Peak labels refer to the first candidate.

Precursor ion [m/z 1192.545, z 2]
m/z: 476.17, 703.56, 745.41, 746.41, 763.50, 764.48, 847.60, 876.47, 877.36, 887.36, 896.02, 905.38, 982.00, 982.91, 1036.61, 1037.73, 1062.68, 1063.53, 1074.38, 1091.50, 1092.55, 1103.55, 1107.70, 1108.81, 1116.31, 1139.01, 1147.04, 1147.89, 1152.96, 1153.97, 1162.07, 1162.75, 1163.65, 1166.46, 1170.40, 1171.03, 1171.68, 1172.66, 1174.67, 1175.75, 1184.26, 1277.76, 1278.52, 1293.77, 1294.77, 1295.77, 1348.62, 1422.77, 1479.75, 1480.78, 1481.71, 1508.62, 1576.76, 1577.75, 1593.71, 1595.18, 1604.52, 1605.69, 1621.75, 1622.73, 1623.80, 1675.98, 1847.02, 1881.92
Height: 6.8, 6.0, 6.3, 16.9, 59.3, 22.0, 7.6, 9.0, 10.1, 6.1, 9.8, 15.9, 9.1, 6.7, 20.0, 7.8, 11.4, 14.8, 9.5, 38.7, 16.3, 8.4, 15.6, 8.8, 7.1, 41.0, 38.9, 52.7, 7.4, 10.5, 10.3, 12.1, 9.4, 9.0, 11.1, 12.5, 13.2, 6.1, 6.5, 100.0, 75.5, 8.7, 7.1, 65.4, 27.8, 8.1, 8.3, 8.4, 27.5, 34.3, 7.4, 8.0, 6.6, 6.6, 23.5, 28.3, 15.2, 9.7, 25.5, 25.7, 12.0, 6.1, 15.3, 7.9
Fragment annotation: no assignments
Putative peptide: not identified

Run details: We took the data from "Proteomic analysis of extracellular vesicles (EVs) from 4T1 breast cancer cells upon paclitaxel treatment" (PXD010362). The specimen is from Mus musculus. Conditions of this sample: strain: 4T1; material: extracellular vesicles; treatment: vehicle (cremophor); time: 72 h; medium: EV-depleted medium with 5% FBS. Source instrument: LTQ Orbitrap Elite. Fragments were measured at unit resolution, so match them within 0.5 m/z.